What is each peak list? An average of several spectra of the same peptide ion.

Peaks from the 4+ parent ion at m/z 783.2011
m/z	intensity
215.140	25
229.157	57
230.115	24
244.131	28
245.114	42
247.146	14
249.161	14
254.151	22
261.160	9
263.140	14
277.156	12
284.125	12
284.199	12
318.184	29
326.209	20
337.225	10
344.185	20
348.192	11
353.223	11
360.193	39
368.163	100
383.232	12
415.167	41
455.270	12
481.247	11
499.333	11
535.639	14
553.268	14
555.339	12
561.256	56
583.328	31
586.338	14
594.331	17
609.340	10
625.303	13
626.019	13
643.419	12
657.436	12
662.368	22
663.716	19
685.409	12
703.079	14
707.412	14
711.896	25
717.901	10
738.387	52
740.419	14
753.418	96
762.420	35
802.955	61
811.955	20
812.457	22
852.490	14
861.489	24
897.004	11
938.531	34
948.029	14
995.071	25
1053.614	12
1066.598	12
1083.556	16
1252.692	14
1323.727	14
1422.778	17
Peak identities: 368.163 y2 +YW; 481.247 y3 +L; 415.167 b4; 625.303 b6 +PI; 738.387 b7 +I; 1066.598 b10 +KSL; 1252.692 b11 +W; 1323.727 b12 +A; 662.368 b12^2; 1422.778 b13 +V; 711.896 b13^2; 762.420 b14^2 +T; 811.955 b15^2 +V; 861.489 b16^2 +V; 897.004 b17^2 +A; 1053.614 b20^2 +TIV; 753.418 b14-H2O^2; 802.955 b15-H2O^2; 852.490 b16-H2O^2; 938.531 b18-H2O^2; 995.071 b19-H2O^2; 215.140 int(TI); 247.146 int(FV); 249.161 int(LY-CO); 261.160 int(LF); 277.156 int(LY); 284.125 int(GPE); 284.199 int(VAL); 318.184 int(FVA); 348.192 int(ALY); 812.457 b15^2 iso1
Best hit: MGPEPIIKSLWAVTVVATIVILFVALYW 0.99
Theoretical neutral mass: 3128.7752 Da
Matched intensity: 56%
Bonds covered: 14 of 27
Protein match: Fumarate reductase subunit C (frdC, P0A8Q0)
Organism: Escherichia coli
Order taken from the database: M1-E4, P5-I6, K8-L10, T18-V20, I21-A25, Y27-W28

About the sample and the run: The sample was sourced from Escherichia coli. The technique used to fragment the peptides was HCD.